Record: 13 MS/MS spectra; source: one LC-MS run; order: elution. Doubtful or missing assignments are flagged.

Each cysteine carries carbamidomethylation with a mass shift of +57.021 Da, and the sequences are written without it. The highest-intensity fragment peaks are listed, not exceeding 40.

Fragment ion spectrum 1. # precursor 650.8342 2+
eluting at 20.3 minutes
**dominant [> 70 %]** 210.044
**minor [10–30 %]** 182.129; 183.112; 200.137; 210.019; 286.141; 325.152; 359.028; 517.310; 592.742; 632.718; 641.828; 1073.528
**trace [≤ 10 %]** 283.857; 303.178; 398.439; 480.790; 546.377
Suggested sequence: QVNANQETLQR
Confidence: high, 90%
Formula: C52H89N19O20
Monoisotopic mass: 1299.6531 Da
Mass error: +0.6 ppm
Matched intensity: 25%
Interpreted peaks: y2 at 303.178; y4 at 517.310; y9 at 1073.528; b3-NH3 at 325.152; a2 at 200.137; precursor-H2O²⁺ at 641.828

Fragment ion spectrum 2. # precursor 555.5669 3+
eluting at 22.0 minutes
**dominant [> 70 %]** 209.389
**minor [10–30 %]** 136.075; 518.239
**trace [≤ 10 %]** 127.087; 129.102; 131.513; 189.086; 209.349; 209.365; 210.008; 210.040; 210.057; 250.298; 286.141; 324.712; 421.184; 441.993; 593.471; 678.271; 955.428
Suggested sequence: VDKCYGTYCPCNK
Confidence: high, 90%
Formula: C69H105N19O23S3
Monoisotopic mass: 1663.6793 Da
Mass error: -0.2 ppm
Matched intensity: 22%
Interpreted peaks: y3 at 421.184; y4 at 518.239; y5 at 678.271; y1-H2O at 129.102; imm. Y at 136.075

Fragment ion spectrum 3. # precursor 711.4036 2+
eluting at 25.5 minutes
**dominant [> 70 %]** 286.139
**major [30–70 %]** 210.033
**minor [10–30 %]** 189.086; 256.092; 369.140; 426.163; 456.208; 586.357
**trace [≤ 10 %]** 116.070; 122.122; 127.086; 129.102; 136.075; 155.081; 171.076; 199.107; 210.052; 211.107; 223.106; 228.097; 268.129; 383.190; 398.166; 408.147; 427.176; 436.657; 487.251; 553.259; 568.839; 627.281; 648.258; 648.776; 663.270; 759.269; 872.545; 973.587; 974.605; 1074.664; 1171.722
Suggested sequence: YSPTTGQVTVIKK
Confidence: moderate, 80%
Interpreted peaks: y8 at 872.545; y9 at 973.587; y10 at 1074.664; y11 at 1171.722; y11²⁺ at 586.357; y1-H2O at 129.102; a2 at 223.106; imm. Y at 136.075

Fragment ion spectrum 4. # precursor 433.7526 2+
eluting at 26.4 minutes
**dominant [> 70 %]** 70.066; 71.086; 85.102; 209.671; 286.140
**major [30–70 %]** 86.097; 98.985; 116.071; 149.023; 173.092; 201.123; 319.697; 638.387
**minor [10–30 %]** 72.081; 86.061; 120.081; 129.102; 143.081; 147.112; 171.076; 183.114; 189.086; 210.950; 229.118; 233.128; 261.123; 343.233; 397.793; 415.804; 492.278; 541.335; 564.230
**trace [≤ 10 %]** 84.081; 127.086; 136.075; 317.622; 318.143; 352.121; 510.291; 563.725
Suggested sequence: unidentified

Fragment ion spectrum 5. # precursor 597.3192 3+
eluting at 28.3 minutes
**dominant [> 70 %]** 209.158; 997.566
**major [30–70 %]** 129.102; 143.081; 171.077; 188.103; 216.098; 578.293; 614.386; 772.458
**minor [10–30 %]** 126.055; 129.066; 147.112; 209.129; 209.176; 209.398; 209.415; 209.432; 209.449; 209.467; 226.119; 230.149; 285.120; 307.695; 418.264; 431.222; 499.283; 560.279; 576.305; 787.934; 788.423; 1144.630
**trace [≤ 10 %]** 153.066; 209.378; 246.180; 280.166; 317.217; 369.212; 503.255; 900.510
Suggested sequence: NTGGSTKFPQGTPVTAVK
Confidence: very high, 99%
Formula: C78H128N22O26
Monoisotopic mass: 1788.9370 Da
Mass error: -0.7 ppm
Matched intensity: 56%
Interpreted peaks: y1 at 147.112; y2 at 246.180; y3 at 317.217; y4 at 418.264; y6 at 614.386; y6²⁺ at 307.695; y8 at 772.458; y9 at 900.510; y10 at 997.566; y10²⁺ at 499.283; y11 at 1144.630; y16²⁺ at 787.934; b2 at 216.098; y1-H2O at 129.102; a2 at 188.103; internal-PQ at 226.119; internal-TK at 230.149; internal-PVTA at 369.212

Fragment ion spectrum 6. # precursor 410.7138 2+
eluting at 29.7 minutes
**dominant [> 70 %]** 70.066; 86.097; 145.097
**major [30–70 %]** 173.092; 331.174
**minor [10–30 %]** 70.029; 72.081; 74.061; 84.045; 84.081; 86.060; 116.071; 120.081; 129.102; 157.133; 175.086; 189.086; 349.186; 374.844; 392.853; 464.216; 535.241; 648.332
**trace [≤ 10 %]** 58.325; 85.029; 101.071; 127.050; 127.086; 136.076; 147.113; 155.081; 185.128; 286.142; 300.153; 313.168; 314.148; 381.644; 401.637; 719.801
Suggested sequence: unidentified

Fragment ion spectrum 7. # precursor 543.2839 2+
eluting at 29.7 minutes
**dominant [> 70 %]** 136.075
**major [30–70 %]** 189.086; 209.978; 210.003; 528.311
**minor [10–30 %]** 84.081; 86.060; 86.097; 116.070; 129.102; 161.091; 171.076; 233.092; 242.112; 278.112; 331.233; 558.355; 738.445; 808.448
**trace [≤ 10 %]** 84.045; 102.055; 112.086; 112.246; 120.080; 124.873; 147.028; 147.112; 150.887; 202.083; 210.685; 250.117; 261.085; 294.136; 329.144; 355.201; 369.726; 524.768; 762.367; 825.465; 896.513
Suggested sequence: YNSYVQIAK
Confidence: low, 60%
Interpreted peaks: y1 at 147.112; y3 at 331.233; y5 at 558.355; y7 at 808.448; b2 at 278.112; y1-H2O at 129.102; b2-NH3 at 261.085; a2 at 250.117; imm. Q-NH3 at 84.045; imm. K-NH3 at 84.081; imm. L/I at 86.097; imm. Y at 136.075

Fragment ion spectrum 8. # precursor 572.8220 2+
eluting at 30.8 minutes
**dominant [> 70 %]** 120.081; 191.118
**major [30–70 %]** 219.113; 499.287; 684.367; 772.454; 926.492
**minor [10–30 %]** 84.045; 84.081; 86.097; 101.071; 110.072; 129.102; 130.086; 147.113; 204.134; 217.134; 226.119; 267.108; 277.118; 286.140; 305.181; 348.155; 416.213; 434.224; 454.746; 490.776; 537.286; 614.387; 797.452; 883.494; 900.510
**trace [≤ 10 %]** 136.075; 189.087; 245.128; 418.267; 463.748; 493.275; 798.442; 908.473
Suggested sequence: FPQGTPVTAVK
Confidence: very high, 99%
Formula: C53H85N13O15
Monoisotopic mass: 1143.6288 Da
Mass error: +0.6 ppm
Matched intensity: 40%
Interpreted peaks: y1 at 147.113; y4 at 418.267; y6 at 614.387; y8 at 772.454; y9 at 900.510; y10²⁺ at 499.287; b2 at 245.128; y1-H2O at 129.102; y1-NH3 at 130.086; y9-NH3 at 883.494; y10-NH3²⁺ at 490.776; a2 at 217.134; imm. Q-NH3 at 84.045; imm. K-NH3 at 84.081; imm. Q at 101.071; imm. F at 120.081
Likely also present: AFELLHETGK (2+), giving y2 at 204.134; b2 at 219.113; y3 at 305.181; b3 at 348.155; y4 at 434.224; y6 at 684.367; y7 at 797.452; y8 at 926.492

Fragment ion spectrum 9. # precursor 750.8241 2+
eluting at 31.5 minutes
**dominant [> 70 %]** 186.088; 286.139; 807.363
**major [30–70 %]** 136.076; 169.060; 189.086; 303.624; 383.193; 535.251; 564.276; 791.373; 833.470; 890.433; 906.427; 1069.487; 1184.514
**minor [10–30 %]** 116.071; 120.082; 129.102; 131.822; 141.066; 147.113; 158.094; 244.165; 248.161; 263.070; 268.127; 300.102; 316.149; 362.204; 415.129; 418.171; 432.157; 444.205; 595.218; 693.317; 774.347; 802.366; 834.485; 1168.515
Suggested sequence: ANMDYVNEW(+15.99)NTK
Confidence: very high, 99%
Formula: C64H93N17O23S
Monoisotopic mass: 1499.6351 Da
Mass error: -1.0 ppm
Matched intensity: 59%
Interpreted peaks: y1 at 147.113; y2 at 248.161; y3 at 362.204; y4 at 564.276; y5 at 693.317; y6 at 807.363; y7 at 906.427; y8 at 1069.487; y8²⁺ at 535.251; y9 at 1184.514; b2 at 186.088; b4 at 432.157; b5 at 595.218; y1-H2O at 129.102; b2-NH3 at 169.060; b3-NH3 at 300.102; b4-NH3 at 415.129; a2 at 158.094; internal-W(+15.99)NT at 418.171; imm. Y at 136.076

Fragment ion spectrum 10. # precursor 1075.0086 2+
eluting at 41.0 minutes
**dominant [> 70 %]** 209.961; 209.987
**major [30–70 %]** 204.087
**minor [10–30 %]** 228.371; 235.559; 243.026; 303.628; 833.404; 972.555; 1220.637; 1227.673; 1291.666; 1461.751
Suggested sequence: GNNNQCGIATM(+15.99)ASRPTAVASL
Confidence: low, 60%
Interpreted peaks: y10 at 972.555; y12 at 1220.637; y13 at 1291.666; y15 at 1461.751; y13-CH4SO at 1227.673

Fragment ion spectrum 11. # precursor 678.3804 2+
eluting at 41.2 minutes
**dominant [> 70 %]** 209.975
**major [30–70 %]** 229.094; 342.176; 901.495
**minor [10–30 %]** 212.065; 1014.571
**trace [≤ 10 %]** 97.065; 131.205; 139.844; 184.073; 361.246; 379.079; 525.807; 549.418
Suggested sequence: GIGGGIELTISPNK
Confidence: low, 60%
Interpreted peaks: y8 at 901.495; y9 at 1014.571; b5 at 342.176

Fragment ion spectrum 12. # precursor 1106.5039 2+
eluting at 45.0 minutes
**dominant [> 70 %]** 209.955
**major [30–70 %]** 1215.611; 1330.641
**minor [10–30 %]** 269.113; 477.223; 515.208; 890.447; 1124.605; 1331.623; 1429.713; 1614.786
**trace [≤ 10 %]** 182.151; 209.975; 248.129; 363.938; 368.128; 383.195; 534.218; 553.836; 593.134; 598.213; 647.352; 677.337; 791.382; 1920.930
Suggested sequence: GYM(+15.99)ETGQVDPEVVNSIACAR
Confidence: high, 90%
Formula: C91H146N26O34S2
Monoisotopic mass: 2210.9936 Da
Mass error: -0.2 ppm
Matched intensity: 44%
Interpreted peaks: y4 at 477.223; y6 at 677.337; y7 at 791.382; y8 at 890.447; y11 at 1215.611; y12 at 1330.641; y13 at 1429.713; y15 at 1614.786; b3 at 368.128; b5 at 598.213; b5-CH4SO at 534.218

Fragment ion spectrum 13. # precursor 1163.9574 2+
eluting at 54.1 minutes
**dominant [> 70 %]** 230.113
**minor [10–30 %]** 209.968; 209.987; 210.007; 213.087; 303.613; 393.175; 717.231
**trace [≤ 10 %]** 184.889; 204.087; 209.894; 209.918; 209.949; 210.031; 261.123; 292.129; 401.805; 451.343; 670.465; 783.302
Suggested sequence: QYNDGGSNCGVGYDFNWYPN
Confidence: low, 60%
Interpreted peaks: y2 at 230.113; y3 at 393.175; b2 at 292.129; y2-NH3 at 213.087; internal-YP at 261.123

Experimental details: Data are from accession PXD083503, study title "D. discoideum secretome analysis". The sample was taken from Dictyostelium discoideum. Cells starved 6 h at 50 million cells/mL in phosphate buffer-sorbitol with CaCl2; supernatant cleared by successive centrifugations and 0.22 µm filtration; proteins identified by ESI-LC-MS/MS on a Q Exactive. Conditions of this sample: material: culture supernatant (secretome); treatment: starvation; time: 6 h; medium: phosphate buffer-sorbitol with 100 µM CaCl2. Peptides were generated by digestion with trypsin. Measured on Q Exactive.